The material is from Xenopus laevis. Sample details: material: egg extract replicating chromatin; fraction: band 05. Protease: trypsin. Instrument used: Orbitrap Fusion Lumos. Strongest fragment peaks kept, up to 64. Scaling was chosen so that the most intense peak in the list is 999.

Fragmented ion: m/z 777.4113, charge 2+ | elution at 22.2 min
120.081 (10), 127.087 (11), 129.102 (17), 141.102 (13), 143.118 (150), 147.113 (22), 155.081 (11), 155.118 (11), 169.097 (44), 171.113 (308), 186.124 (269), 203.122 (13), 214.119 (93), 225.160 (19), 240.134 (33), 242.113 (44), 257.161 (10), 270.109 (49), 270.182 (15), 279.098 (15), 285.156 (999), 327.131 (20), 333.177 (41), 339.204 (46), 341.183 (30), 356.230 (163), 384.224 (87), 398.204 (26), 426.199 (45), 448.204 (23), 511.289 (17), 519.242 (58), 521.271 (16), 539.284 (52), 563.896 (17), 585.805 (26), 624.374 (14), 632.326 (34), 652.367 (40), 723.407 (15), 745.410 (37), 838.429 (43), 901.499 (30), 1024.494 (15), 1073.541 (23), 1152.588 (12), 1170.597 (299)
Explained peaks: {"147.113": "y1 +K", "333.177": "y3 +GE", "448.204": "y4 +D", "519.242": "y5 +A", "632.326": "y6 +I", "745.410": "y7 +L", "901.499": "y9 +GV", "1073.541": "y11 +GD", "1170.597": "y12 +P", "585.805": "y12++", "171.113": "b2 +AV", "285.156": "b3 +N", "384.224": "b4 +V", "129.102": "y1-H2O", "1152.588": "y12-H2O", "521.271": "b6-NH3", "143.118": "a2", "257.161": "a3", "356.230": "a4", "127.087": "internal PG-CO", "155.081": "internal PG", "186.124": "internal VN-CO", "214.119": "internal VN", "270.109": "internal PGD", "270.182": "internal GVL", "327.131": "internal PGDG", "426.199": "internal PGDGV", "539.284": "internal PGDGVL"}
Proposed peptides: {"AVNVPGDGVLIADGEK": "near certain"}
Mods: none
Formula: C67H112N18O24
Explained intensity: 86%
Bonds covered: 11 of 15
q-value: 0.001
Measured neutral mass: 1552.808 Da